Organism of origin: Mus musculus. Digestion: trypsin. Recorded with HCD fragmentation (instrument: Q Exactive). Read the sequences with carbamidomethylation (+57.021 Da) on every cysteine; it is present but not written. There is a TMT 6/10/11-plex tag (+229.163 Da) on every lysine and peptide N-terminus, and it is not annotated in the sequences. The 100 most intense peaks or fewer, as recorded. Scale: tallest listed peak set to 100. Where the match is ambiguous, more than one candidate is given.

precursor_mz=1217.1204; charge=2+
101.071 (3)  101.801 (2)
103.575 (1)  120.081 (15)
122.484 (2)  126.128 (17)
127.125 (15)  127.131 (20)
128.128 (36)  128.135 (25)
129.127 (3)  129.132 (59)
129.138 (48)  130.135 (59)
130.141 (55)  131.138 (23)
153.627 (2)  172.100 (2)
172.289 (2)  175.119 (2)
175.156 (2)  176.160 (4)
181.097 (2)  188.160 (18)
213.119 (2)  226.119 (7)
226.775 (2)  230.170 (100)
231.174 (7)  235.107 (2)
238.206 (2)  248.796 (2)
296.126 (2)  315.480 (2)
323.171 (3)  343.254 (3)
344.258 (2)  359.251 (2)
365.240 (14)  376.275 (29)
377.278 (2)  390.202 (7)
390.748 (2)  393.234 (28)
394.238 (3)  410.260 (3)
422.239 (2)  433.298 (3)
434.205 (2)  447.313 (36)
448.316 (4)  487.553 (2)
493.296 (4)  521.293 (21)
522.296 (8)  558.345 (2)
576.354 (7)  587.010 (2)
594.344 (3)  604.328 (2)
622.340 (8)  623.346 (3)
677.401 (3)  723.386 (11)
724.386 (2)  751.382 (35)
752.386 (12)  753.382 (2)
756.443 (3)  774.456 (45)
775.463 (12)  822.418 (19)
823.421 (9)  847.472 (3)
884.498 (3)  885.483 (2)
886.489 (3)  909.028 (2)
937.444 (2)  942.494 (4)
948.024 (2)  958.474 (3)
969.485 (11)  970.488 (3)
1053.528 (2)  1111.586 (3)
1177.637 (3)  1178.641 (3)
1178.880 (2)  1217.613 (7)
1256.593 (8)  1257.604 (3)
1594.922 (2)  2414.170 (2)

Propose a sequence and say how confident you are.
YQTEAFTADFQQPTEAK [near certain, 99%]

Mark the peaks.
Imm-Q	101.071
Imm-F	120.081
tag reporter	126.128
tag reporter	127.125
tag reporter	127.131
tag reporter	128.128
tag reporter	128.135
tag reporter	129.127
tag reporter	129.132
tag reporter	129.138
tag reporter	130.135
tag reporter	130.141
tag reporter	131.138
internal-QP	226.119
whole tag	230.170
whole tag iso1	231.174
y1-17	359.251
a1	365.240
y1	376.275
y1 iso1	377.278
b1	393.234
b1 iso1	394.238
y2	447.313
y2 iso1	448.316
a2	493.296
b2	521.293
b2 iso1	522.296
y3-18	558.345
y3	576.354
a3	594.344
b3-18	604.328
b3	622.340
b3 iso1	623.346
y4	677.401
a4	723.386
a4 iso1	724.386
b4	751.382
b4 iso1	752.386
y5-18	756.443
y5	774.456
y5 iso1	775.463
b5	822.418
b5 iso1	823.421
y6-18	884.498
y6-17	885.483
y6-17 iso1	886.489
b6	969.485
b6 iso1	970.488
y8	1177.637
y8 iso1	1178.641
b9	1256.593
b9 iso1	1257.604

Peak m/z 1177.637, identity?
mz=1177.637; ion=y8; description=the last 8 residues (FQQPTEAK), charge 1+

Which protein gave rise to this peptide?
Serine protease inhibitor A3K (Serpina3k, P07759), residues 160 to 176.